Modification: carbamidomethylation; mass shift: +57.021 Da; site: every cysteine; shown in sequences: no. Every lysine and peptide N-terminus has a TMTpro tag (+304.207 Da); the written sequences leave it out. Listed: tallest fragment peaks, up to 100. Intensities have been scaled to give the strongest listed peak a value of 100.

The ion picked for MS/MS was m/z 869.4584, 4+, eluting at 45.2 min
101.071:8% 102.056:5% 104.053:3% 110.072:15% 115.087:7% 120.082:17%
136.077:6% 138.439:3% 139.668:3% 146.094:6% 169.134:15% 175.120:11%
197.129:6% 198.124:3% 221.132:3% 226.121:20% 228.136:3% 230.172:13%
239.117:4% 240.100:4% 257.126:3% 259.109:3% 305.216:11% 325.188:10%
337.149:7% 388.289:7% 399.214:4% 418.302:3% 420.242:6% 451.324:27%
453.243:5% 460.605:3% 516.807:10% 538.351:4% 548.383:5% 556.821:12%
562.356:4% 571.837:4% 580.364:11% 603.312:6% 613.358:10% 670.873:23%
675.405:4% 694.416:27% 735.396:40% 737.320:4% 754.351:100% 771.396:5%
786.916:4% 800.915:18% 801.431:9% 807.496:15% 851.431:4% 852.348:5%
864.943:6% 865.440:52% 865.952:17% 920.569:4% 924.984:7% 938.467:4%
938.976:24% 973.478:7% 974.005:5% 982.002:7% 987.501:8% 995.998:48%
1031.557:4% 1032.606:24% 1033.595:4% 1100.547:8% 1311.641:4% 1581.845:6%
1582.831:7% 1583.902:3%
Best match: DMEKLDEMEFNPVQQPQLNEK (99%)
Chemical formula: C133[13C]21H247N31[15N]6O48S2
Precursor mass error: +1.5 ppm
Backbone bonds with an ion: 14 of 20
Protein match: WW domain-binding protein 11 (Wbp11, Q923D5)
Species: Mus musculus
Neutral mass: 3473.804 Da
Order taken from the database: M2-K4, P12-Q15, P16-Q17
Peak labels: 451.324 is y1+, 580.364 is y2+, 694.416 is y3+, 807.496 is y4+, 1032.606 is y6+, 516.807 is y6++, 420.242 is b1+, 556.821 is b4++, 613.358 is b5++, 670.873 is b6++, 735.396 is b7++, 800.915 is b8++, 865.440 is b9++, 938.976 is b10++, 995.998 is b11++, 562.356 is y2-H2O+, 571.837 is y7-H2O++, 1581.845 is y11-NH3+, 1582.831 is b8-H2O+, 169.134 is internal PV-CO, 197.129 is internal PV, 198.124 is internal QP-CO, 226.121 is internal QP, 228.136 is internal VQ, 257.126 is internal QQ, 325.188 is internal PVQ, 101.071 is imm(Q), 102.056 is imm(E), 104.053 is imm(M), 120.082 is imm(F), 305.216 is tag ion

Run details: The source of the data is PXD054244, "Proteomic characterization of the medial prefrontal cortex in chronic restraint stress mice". The sample was obtained from Mus musculus. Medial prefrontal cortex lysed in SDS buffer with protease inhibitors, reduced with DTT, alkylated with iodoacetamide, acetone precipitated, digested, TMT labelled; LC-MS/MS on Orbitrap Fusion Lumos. The sample: material: medial prefrontal cortex. Proteins were proteolysed with trypsin. Instrument for these spectra: Orbitrap Fusion Lumos.